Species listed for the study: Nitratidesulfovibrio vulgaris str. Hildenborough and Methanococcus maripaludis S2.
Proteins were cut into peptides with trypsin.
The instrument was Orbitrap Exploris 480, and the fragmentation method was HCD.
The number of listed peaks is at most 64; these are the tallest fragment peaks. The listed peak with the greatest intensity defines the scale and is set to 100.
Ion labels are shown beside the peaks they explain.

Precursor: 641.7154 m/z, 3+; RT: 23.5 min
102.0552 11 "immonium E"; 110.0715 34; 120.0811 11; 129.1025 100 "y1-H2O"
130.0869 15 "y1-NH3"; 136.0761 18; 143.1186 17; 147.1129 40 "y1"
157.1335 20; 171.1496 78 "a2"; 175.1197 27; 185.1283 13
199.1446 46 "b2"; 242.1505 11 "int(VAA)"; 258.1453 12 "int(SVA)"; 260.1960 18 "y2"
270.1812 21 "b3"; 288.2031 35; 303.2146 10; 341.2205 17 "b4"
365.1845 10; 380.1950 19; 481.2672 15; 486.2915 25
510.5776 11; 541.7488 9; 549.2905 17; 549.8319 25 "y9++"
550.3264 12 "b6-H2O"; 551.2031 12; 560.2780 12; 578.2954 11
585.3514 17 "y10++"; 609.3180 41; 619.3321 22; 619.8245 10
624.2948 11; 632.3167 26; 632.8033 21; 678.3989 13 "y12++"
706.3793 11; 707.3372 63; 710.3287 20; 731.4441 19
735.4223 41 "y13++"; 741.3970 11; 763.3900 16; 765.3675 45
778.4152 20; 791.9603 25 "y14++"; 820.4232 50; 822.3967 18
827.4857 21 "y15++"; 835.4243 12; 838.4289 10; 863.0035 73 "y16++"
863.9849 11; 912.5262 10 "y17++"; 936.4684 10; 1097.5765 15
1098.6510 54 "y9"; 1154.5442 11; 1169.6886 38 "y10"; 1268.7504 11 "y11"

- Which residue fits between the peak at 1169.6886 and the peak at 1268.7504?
  It works out to 99.0618, which fits valine (V) (residue mass 99.0684).

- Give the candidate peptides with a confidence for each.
  VVAAINSVAPNELKEKLK
Assignment confidence: 99%
Alternatives: none found